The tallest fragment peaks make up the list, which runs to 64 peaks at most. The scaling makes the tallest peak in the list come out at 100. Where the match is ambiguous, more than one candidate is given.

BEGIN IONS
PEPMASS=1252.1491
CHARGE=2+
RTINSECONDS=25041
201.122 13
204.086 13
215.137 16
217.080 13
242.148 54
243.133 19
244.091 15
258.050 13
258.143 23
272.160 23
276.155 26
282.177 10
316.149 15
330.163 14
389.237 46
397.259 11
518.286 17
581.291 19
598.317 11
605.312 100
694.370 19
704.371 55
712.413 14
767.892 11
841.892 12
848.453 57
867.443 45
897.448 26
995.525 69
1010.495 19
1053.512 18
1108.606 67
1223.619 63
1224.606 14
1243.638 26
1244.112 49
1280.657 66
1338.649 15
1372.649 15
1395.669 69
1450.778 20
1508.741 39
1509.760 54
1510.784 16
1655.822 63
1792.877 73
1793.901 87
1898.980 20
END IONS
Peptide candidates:
1. GIAIENIHFLGDGLWYVSELEK [secure]
Modifications: none; Bonds covered: 16 of 21; Protein match: PUA domain-containing protein (TRIADDRAFT_25864, B3RWP3); Precursor neutral mass: 2502.284 Da; Order taken from the database: G1-A3, I4-E5, G13-L14, E21-K22
Matched peaks:
y(2)	276.155
y(3)	389.237
y(4)	518.286
y(5)	605.312
y(6)	704.371
y(7)	867.443
y(8)	1053.512
y(10)	1223.619
y(11)	1338.649
y(12)	1395.669
y(13)	1508.741
y(14)	1655.822
y(15)	1792.877
y(17)²⁺	1010.495
b(3)	242.148
b(6)	598.317
b(8)	848.453
b(9)	995.525
b(10)	1108.606
b(12)	1280.657
b(14)	1450.778
b(17)	1898.980
y(2)-H2O	258.143
b(6)-NH3	581.291
b(7)-NH3	694.370
parent-NH3²⁺	1243.638
internal IE-CO	215.137
internal SE	217.080
internal IE	243.133
internal EN	244.091
internal VSE	316.149
internal SEL	330.163

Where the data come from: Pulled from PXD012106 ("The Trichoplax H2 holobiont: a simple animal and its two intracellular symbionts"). Source organism: Trichoplax sp. H2. Recorded for this sample: material: whole animals. Proteins were digested with trypsin. How were the spectra acquired? On Q Exactive, using HCD.